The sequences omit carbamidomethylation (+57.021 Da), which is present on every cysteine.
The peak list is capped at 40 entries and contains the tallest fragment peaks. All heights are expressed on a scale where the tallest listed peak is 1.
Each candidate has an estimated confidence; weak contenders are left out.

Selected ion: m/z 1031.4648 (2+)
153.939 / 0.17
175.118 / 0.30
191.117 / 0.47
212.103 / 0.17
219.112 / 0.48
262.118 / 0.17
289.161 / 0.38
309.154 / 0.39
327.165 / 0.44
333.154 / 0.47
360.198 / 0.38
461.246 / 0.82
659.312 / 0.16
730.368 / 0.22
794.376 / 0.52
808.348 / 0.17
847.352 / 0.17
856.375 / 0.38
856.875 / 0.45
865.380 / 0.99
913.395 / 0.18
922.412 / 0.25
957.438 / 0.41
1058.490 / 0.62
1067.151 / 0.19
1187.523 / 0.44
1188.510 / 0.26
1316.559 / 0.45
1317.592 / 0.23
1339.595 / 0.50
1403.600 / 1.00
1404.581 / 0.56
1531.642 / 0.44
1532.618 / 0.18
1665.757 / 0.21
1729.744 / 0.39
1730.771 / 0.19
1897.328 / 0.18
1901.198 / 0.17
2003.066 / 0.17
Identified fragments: 175.118 [y1], 289.161 [y2], 360.198 [y3], 461.246 [y4], 794.376 [y7], 957.438 [y8], 1058.490 [y9], 1187.523 [y10], 1316.559 [y11], 1403.600 [y12], 1531.642 [y13], 1729.744 [y15], 865.380 [y15²⁺], 922.412 [y16²⁺], 219.112 [b2], 333.154 [b3], 659.312 [b6], 808.348 [y14-NH3²⁺], 1665.757 [y15-CH4SO], 856.375 [y15-H2O²⁺], 856.875 [y15-NH3²⁺], 913.395 [y16-H2O²⁺], 191.117 [a2], 212.103 [int. NP], 262.118 [int. FN], 309.154 [int. PTQ-H2O], 327.165 [int. PTQ]
Shortlist:
#1 AFNPTQSEETYSM[Oxidation]VTANR [almost certain]
Mods: oxidation on M13; Chemical formula: C86H132N24O33S; Theoretical neutral mass: 2060.9109 Da; Precursor mass error: +2.0 ppm; Intensity explained: 78%; Cleavages seen: 13 of 17

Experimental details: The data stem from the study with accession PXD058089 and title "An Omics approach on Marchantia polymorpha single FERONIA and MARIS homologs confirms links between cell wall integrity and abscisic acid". Organism: Marchantia polymorpha. Protease for the digest: trypsin. Instrument and fragmentation method: Q Exactive Plus, HCD.